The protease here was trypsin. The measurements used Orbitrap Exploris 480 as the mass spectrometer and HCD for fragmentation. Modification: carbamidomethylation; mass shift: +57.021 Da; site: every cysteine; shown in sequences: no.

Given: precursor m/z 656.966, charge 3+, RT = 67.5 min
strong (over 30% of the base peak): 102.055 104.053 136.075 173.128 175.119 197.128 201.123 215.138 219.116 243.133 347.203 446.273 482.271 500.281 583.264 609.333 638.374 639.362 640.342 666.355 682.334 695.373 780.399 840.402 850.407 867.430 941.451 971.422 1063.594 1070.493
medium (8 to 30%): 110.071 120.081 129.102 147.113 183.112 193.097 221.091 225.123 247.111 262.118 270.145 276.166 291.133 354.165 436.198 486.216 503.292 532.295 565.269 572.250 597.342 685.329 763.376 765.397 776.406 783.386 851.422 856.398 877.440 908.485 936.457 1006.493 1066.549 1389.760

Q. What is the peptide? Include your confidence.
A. GYVHDIGNDMSNGYVATR, probability 0.99

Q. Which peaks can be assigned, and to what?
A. 175.119 [y1]; 276.166 [y2]; 347.203 [y3]; 446.273 [y4]; 609.333 [y5]; 666.355 [y6]; 780.399 [y7]; 867.430 [y8]; 221.091 [b2]; 572.250 [b5]; 685.329 [b6]; 856.398 [b8]; 971.422 [b9]; 486.216 [b9^2+]; 763.376 [y7-NH3]; 850.407 [y8-NH3]; 193.097 [a2]; 104.053 [M immonium]; 110.071 [H immonium]; 136.075 [Y immonium]
Further peaks fit a co-eluting peptide: EIETGTVFM(+15.99)NR (2+), giving 243.133 [b2]; 436.198 [y3]; 583.264 [y4]; 682.334 [y5]; 783.386 [y6]; 840.402 [y7]; 941.451 [y8]; 1070.493 [y9]